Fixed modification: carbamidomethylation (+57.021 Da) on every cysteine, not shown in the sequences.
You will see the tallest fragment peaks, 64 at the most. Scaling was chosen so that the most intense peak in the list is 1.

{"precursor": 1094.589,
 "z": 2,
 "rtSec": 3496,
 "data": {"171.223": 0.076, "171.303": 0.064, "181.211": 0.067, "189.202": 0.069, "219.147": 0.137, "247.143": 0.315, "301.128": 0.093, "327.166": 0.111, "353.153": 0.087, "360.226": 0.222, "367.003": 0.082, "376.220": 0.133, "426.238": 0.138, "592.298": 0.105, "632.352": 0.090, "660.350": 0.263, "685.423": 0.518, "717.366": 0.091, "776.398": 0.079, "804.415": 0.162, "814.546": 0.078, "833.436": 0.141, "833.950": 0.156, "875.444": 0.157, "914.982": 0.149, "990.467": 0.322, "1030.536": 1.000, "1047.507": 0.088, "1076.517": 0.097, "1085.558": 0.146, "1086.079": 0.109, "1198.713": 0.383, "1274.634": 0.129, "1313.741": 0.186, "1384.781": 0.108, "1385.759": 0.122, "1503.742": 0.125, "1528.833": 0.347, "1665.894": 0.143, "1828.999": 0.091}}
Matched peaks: y6 = 685.42, y11 = 1198.71, y15 = 1528.83, b9 = 990.47, b2 = 247.14, b5 = 660.35, b3 = 360.23, y12 = 1313.74, b8 = 875.44, y17 2+ = 914.98, y16 = 1665.89, a2 = 219.15, b14 = 1503.74, int(PTQ) = 327.17, precursor-NH3 2+ = 1086.08, y13 = 1384.78, int(YH) = 301.13, b6 = 717.37, a5 = 632.35
Leading candidate: VFIYHGSAN[Deamidated]GINTKPTQVLK, confident
Chemical formula: C100H158N26O29; Intensity explained: 55%; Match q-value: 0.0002; Protein's organism: Homo sapiens

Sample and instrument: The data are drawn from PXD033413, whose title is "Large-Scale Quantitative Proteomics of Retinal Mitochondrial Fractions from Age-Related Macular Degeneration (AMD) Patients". The sample derives from Homo sapiens. Recorded for this sample: material: retinal pigment epithelium, organelle-enriched fraction; clinical group: early AMD (Minnesota Grading System stage 2). Digestion: trypsin. Run on Orbitrap Fusion Lumos.